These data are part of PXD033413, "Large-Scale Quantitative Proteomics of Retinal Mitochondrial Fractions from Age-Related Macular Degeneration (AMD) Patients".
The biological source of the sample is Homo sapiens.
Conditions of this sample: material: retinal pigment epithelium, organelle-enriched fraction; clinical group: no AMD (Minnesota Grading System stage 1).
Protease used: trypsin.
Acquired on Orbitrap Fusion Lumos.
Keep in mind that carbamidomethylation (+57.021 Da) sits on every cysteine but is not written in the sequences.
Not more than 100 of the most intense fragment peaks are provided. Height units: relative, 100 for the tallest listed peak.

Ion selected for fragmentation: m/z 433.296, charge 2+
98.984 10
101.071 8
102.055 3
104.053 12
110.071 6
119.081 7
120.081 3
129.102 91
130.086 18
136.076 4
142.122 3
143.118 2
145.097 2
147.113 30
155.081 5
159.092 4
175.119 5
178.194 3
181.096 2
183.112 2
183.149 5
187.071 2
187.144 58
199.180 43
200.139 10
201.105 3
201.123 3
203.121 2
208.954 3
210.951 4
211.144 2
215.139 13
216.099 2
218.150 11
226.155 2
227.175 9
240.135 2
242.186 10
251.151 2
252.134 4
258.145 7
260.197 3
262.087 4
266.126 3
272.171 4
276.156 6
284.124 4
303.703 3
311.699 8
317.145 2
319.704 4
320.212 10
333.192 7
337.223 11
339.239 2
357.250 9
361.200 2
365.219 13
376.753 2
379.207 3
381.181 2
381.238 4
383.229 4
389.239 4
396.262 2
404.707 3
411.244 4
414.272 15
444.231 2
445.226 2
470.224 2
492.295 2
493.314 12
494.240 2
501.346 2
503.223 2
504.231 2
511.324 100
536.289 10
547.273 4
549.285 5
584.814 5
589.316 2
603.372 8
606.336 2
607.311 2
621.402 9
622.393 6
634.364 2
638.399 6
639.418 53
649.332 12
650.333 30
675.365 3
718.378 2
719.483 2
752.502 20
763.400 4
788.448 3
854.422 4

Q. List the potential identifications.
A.
1. LLKPGPLK, 99%

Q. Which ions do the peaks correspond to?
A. 129.102 y1-H2O; 130.086 y1-NH3; 147.113 y1; 199.180 a2; 218.150 b4-NH3++; 227.175 b2; 242.186 y2-H2O; 252.134 internal PGP; 260.197 y2; 303.703 b6++; 311.699 y6-NH3++; 320.212 y6++; 339.239 y3-H2O; 357.250 y3; 365.219 internal PGPL; 376.753 y7++; 396.262 y4-H2O; 414.272 y4; 511.324 y5; 622.393 y6-NH3; 639.418 y6; 719.483 b7; 752.502 y7

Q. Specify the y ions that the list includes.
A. y1, y2, y3, y4, y5, y6 and y7.

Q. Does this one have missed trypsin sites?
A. None.

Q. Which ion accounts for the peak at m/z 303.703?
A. Peak at m/z 303.703, assigned b6++: the first 6 residues (LLKPGP), charge 2+.